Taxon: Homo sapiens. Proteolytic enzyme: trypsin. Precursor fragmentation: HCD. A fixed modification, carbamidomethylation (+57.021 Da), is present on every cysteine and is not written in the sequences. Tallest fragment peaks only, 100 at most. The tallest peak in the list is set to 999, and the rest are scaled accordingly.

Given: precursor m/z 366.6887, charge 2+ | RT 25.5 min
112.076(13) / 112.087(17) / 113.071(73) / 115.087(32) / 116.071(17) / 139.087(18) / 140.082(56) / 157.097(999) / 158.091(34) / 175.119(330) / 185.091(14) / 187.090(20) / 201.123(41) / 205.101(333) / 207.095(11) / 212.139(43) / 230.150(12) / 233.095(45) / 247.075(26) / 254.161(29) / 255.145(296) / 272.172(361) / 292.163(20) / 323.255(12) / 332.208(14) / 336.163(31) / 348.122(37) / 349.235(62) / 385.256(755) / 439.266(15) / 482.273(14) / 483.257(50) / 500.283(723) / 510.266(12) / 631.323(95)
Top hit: TMDIPR
Posterior probability: 0.99
Modifications: none
Share of listed intensity explained: 67%
Species: Homo sapiens
Observed mass: 731.363 Da
Stretches of unproven order: none
Labelled peaks: 175.119 y1; 272.172 y2; 385.256 y3; 500.283 y4; 631.323 y5; 233.095 b2; 348.122 b3; 158.091 y1-17; 254.161 y2-18; 255.145 y2-17; 482.273 y4-18; 483.257 y4-17; 205.101 a2; 247.075 internal MD; 112.087 immonium R-17